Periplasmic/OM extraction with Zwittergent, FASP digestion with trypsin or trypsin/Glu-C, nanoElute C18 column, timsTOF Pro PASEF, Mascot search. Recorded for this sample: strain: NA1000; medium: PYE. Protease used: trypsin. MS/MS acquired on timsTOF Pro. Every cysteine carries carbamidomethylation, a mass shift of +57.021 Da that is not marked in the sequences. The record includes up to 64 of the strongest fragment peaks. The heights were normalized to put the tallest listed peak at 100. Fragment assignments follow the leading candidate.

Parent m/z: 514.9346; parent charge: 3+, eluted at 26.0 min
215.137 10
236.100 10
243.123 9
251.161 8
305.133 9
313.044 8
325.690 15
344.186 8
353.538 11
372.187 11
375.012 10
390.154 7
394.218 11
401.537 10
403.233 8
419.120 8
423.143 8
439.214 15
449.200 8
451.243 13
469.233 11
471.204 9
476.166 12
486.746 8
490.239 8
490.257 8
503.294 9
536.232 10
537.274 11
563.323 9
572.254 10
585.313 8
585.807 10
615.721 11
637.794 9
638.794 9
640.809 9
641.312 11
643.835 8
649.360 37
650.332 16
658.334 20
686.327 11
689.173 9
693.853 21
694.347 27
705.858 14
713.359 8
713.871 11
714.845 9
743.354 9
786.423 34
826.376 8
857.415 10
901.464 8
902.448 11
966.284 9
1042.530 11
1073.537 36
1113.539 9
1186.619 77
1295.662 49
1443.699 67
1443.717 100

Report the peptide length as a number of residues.
Number of residues: 15.

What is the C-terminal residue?
Lysine (K).

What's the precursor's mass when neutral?
Multiplying (m/z − 1.00728) by 3 gives a neutral mass of 1541.782 Da.

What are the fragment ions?
y14	1443.717
y11	1186.619
y6	649.360
y10	1073.537
y7	786.423
y13^2+	693.853
y12^2+	658.334
y10^2+	537.274
y9^2+	486.746
y14-18^2+	713.359
y4	403.233

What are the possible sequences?
* VGAELTADHFVAGQK [99%]

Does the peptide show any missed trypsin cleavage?
Missed sites: 0.

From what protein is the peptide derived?
Large ribosomal subunit protein uL3 (rplC, Q9A8V3), residues 98 to 112.

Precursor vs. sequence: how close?
By calculation the m/z is 514.9352, which means an error of -1.2 ppm.